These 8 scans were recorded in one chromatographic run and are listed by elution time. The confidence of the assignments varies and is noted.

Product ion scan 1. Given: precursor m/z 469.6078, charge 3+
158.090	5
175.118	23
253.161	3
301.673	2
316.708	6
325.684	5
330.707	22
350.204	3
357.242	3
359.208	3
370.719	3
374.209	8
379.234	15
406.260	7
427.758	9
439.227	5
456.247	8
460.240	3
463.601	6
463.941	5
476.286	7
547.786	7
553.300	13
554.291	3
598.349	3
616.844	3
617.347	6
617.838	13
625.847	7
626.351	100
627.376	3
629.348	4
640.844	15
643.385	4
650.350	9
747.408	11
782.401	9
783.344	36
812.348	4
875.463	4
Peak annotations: y1 (175.118) | y3 (359.208) | y4 (456.247) | y5 (553.300) | y6 (650.350) | y6(2+) (325.684) | y7 (747.408) | y7(2+) (374.209) | y9 (875.463) | b4(2+) (330.707) | b5(2+) (379.234) | b6(2+) (427.758) | b7(2+) (476.286) | b10(2+) (616.844) | y1-17 (158.090) | y4-17 (439.227) | b4-17 (643.385) | b5-17(2+) (370.719) | precursor-18(3+) (463.601) | precursor-17(3+) (463.941)
Top hit: (+304.21)-GR(+14.02)GAPPPPPSR
How sure: probable, 85%

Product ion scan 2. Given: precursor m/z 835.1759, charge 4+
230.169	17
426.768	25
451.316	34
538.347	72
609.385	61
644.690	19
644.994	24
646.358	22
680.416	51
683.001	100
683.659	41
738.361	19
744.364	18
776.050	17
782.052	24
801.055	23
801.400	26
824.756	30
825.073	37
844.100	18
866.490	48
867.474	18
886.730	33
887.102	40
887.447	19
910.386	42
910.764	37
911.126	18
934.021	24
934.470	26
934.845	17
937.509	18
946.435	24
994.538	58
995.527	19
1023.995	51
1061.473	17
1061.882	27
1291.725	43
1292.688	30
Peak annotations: y1 (451.316) | y2 (538.347) | y3 (609.385) | y4 (680.416) | y6 (866.490) | y7 (937.509) | y8 (994.538) | y11 (1291.725) | y11(2+) (646.358) | b15(2+) (1023.995) | b15(3+) (683.001) | b17(3+) (744.364) | b18(3+) (782.052) | b20(3+) (824.756)
Top hit: K(+304.21)DEGEGAAGAGDHK(+304.21)DPSLGAGEAASK(+304.21)
How sure: uncertain, 60%
Alternative assignments: (+304.21)-KDEGEGAAGAGDHK(+304.21)DPSLGAGEAASK(+304.21) [outside chance, 25%]

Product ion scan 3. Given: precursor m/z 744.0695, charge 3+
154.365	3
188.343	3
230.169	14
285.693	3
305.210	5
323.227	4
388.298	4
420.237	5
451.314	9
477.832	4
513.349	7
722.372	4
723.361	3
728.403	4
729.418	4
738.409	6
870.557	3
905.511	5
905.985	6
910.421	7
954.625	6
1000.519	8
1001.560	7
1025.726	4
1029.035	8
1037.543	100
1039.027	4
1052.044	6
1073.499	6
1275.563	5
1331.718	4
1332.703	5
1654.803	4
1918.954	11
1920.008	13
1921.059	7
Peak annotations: y1 (451.314) | y3(2+) (477.832) | y4(2+) (513.349) | y11(2+) (905.511) | b1 (420.237) | b4 (722.372) | b6 (910.421) | b7 (1073.499) | b9 (1275.563)
Top hit: (+304.21)-DNSTMGYMAAK(+304.21)K(+304.21) as its M+1 isotope
How sure: secure, 99%

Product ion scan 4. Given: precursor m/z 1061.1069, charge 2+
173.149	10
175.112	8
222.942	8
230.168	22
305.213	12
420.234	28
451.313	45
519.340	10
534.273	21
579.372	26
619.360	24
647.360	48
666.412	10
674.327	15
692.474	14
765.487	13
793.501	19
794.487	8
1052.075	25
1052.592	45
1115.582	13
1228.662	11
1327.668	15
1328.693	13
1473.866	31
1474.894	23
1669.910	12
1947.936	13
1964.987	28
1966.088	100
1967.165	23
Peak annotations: y1 (451.313) | y2 (579.372) | y3 (692.474) | y4 (793.501) | y10 (1473.866) | b1 (420.234) | b2 (534.273) | b3 (647.360) | b8 (1228.662) | b12 (1669.910) | a3 (619.360) | precursor-17(2+) (1052.075) | whole tag (305.213)
Top hit: (+304.21)-DNLPLQENVTIQK(+304.21) as its M+1 isotope
How sure: probable, 95%

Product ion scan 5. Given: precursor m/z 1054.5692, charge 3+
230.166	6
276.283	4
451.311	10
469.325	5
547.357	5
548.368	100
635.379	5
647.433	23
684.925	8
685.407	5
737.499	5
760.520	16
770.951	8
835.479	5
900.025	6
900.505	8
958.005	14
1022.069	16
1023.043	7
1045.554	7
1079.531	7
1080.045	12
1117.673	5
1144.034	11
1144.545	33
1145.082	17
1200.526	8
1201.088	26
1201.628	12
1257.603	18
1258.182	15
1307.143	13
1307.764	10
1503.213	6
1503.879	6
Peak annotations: y2 (548.368) | y3 (647.433) | y4 (760.520) | y7 (1117.673) | b3(2+) (469.325) | b7(2+) (684.925) | b9(2+) (770.951) | b10(2+) (835.479) | b14(2+) (1079.531)
Top hit: (+304.21)-K(+304.21)VTFQGVGDEEDEDEIIVPK(+304.21) as its M+2 isotope
How sure: probable, 90%

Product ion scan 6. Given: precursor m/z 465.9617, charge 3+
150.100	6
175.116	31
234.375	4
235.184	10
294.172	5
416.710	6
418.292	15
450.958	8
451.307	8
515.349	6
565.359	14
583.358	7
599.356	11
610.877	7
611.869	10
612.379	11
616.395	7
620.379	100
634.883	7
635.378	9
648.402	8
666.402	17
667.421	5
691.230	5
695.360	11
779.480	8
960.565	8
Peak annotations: y1 (175.116) | b1 (418.292) | b2 (565.359) | b3 (666.402) | b4 (779.480) | b8(2+) (610.877) | y5-17 (599.356) | b3-18 (648.402)
Top hit: (+304.21)-LFTLTALRR as its M+1 isotope
How sure: secure, 99%

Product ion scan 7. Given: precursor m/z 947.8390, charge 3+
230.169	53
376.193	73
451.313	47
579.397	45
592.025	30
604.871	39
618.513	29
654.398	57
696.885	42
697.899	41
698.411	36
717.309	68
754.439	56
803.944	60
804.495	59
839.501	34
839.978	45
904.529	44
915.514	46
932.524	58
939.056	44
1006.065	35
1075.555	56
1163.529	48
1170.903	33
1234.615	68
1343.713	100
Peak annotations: y4 (376.193) | y7 (717.309) | y11 (1163.529) | b5(2+) (604.871) | b6(2+) (654.398) | b7(2+) (697.899) | b8(2+) (754.439) | b10(2+) (839.501) | b12(2+) (932.524) | b13(2+) (1006.065)
Top hit: (+304.21)-EVK(+304.21)NEVSLVAEGFLPEDGSGR as its M+1 isotope
How sure: probable, 90%

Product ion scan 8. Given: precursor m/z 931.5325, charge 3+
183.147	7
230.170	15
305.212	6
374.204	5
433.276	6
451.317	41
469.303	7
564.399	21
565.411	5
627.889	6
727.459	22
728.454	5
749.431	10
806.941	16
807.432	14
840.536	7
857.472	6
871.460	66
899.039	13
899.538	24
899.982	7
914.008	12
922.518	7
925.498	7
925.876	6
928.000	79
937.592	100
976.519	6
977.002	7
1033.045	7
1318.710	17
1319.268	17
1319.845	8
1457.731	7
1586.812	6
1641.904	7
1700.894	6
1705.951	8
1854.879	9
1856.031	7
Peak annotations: y1 (451.317) | y2 (564.399) | y3 (727.459) | y4 (840.536) | y5 (937.592) | y5(2+) (469.303) | b1 (433.276) | b7(2+) (749.431) | b8(2+) (806.941) | b9(2+) (871.460) | b10(2+) (928.000) | b11(2+) (976.519) | internal-PLY (374.204) | whole tag (305.212)
Top hit: (+304.21)-QK(+304.21)LFQEDDEIPLYLK(+304.21) as its M+1 isotope
How sure: secure, 99%

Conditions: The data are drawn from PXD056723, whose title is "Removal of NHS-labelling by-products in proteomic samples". Species listed for the study: Homo sapiens and Bos taurus. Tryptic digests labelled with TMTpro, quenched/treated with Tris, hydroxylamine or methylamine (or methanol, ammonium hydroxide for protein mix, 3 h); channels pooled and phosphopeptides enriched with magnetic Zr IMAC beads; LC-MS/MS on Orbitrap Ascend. Sample conditions: strain: Expi293; material: cell line tryptic peptides; treatment: Tris quench. The peptides result from digestion with trypsin. Acquisition details: instrument Orbitrap Ascend, fragmentation HCD.